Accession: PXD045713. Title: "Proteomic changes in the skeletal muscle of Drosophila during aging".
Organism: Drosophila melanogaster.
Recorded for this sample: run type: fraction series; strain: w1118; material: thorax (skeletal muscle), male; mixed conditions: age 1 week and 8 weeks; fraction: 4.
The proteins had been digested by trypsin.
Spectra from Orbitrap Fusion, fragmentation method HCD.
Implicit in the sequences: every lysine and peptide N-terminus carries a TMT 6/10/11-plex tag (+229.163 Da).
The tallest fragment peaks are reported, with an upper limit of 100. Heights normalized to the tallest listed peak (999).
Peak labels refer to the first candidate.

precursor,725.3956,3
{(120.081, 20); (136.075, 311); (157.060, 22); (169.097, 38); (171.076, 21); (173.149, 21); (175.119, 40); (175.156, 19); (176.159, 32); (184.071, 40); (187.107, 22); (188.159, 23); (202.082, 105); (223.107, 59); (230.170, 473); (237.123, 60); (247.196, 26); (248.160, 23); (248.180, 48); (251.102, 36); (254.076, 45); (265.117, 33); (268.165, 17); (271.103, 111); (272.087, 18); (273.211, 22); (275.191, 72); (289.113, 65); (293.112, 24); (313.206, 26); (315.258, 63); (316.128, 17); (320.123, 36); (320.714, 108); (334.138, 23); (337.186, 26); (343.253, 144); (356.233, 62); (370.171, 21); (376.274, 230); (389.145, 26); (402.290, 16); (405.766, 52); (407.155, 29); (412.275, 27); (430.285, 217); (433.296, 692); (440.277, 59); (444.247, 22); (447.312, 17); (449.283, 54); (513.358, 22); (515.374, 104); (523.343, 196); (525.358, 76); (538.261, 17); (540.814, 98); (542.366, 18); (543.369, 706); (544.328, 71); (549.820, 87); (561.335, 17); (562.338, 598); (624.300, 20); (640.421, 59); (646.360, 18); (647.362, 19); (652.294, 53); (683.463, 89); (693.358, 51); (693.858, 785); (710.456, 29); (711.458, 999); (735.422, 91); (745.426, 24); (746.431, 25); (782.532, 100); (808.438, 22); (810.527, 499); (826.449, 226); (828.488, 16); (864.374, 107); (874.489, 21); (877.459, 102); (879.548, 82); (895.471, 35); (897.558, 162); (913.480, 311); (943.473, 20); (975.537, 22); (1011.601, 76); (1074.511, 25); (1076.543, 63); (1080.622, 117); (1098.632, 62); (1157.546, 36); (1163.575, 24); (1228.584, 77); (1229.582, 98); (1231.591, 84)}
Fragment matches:
- b5, 711.458
- b3, 543.369
- y2, 433.296
- y3, 562.338
- b6, 810.527
- tag ion, 230.170
- Y immonium, 136.075
- y6, 913.480
- y1, 376.274
- y5, 826.449
- b2, 430.285
- b7, 897.558
- b1, 343.253
- b9-H2O, 1080.622
- SNS-H2O internal, 271.103
- SN internal, 202.082
- a3, 515.374
- a6, 782.532
- a5, 683.463
- b7-H2O, 879.548
- b3-H2O, 525.358
- b8, 1011.601
- y3-H2O, 544.328
- SNS internal, 289.113
- y7, 1076.543
- a1, 315.258
- b9, 1098.632
- TY-CO internal, 237.123
- b4, 640.421
- SY-CO internal, 223.107
- SN-H2O internal, 184.071
- PA internal, 169.097
- SY internal, 251.102
- y6-H2O, 895.471
- TY internal, 265.117
- b2-H2O, 412.275
- YE internal, 293.112
- y8, 1163.575
- VS internal, 187.107
- y5-H2O, 808.438
- PAV internal, 268.165
- a2, 402.290
Candidates:
  ISLPAVSNSYSTYEGK (confidence 99%)
Calculated mass: 2173.1672 Da; Precursor error: -1.0 ppm; Cleavages seen: 14 of 15; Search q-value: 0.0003; Source protein: trypsin (yip7, Q7JYN3); Position in protein: 149-164; Precursor neutral mass: 2173.165 Da; Residues whose order the peaks leave open: T12-Y13